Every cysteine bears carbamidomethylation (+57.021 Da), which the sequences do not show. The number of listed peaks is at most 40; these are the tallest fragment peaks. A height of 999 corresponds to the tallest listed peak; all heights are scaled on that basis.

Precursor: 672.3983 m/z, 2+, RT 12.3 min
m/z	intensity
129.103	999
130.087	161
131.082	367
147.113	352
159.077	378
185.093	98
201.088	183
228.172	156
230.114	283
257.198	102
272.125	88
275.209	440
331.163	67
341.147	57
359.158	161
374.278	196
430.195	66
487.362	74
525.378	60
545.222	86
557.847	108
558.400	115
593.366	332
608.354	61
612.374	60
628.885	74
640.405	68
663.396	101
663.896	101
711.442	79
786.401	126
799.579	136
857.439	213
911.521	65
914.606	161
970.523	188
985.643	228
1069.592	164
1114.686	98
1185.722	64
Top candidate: SAAEADKLAIVKK [99%]
Mods: none
Formula: C59H106N16O19
Theoretical neutral mass: 1342.7820 Da
Precursor mass error: +0.0 ppm
Intensity explained: 93%
Bond coverage: 11 of 12
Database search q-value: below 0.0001
What each peak is:
- y1-H2O, 129.103
- y1-NH3, 130.087
- a2, 131.082
- y1, 147.113
- b2, 159.077
- internal-AE, 201.088
- internal-VK, 228.172
- b3, 230.114
- y2-H2O, 257.198
- internal-AAE, 272.125
- y2, 275.209
- a4, 331.163
- b4-H2O, 341.147
- b4, 359.158
- y3, 374.278
- b5, 430.195
- y4, 487.362
- b6, 545.222
- y10^2+, 557.847
- y5, 558.400
- y11^2+, 593.366
- y12^2+, 628.885
- precursor-H2O^2+, 663.396
- precursor-H2O^2+ 13C, 663.896
- b8, 786.401
- y7, 799.579
- b9, 857.439
- y8, 914.606
- b10, 970.523
- y9, 985.643
- b11, 1069.592
- y10, 1114.686
- y11, 1185.722

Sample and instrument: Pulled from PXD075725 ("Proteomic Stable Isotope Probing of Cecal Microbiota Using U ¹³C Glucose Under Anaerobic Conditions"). Protease for the digest: trypsin. Data were collected with HCD fragmentation on Orbitrap Fusion Lumos.